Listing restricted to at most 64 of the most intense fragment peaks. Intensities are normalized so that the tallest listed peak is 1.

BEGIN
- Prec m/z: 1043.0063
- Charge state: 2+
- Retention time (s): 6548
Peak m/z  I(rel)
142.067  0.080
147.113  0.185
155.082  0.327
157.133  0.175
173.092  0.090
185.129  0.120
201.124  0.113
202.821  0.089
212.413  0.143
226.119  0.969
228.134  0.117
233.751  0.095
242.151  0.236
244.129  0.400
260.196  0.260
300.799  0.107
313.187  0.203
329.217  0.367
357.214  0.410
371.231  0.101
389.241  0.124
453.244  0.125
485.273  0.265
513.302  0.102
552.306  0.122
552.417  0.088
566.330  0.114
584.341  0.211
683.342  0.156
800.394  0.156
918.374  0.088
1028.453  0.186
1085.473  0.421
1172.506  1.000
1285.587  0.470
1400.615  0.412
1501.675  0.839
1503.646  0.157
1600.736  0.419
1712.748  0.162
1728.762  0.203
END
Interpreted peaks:
- 1172.506: y(11)
- 226.119: b(3)-H2O
- 1501.675: y(14)
- 1285.587: y(12)
- 1085.473: y(10)
- 1600.736: y(15)
- 1400.615: y(13)
- 357.214: b(4)
- 244.129: b(3)
- 329.217: a(4)
- 155.082: b(2)-H2O
- 485.273: b(5)
- 260.196: y(2)
- 242.151: IQ internal
- 584.341: b(6)
- 313.187: AIQ internal
- 1028.453: y(9)
- 147.113: y(1)
- 157.133: AI-CO internal
- 683.342: y(5)
- 389.241: y(3)
- 552.306: y(4)
- 185.129: AI internal
- 228.134: QV internal
- 566.330: b(6)-H2O
- 201.124: VT internal
- 371.231: y(3)-H2O
- 173.092: b(2)
Peptide: ATAIQVTDISGGC(+57.02)GAMYEIK - very high, 99%
Modifications: carbamidomethylation on C13 | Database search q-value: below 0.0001 | Organism: Rattus norvegicus | Observed mass: 2083.998 Da

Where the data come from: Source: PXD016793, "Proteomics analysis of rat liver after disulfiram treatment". The sample comes from Rattus norvegicus. Experimental condition: strain: Sprague-Dawley; material: liver; treatment: none (standard diet alone); dose: 0 mg/kg body weight; medium: standard diet; time: 12 weeks. Protease used: trypsin. The instrument was Q Exactive, and the fragmentation method was HCD.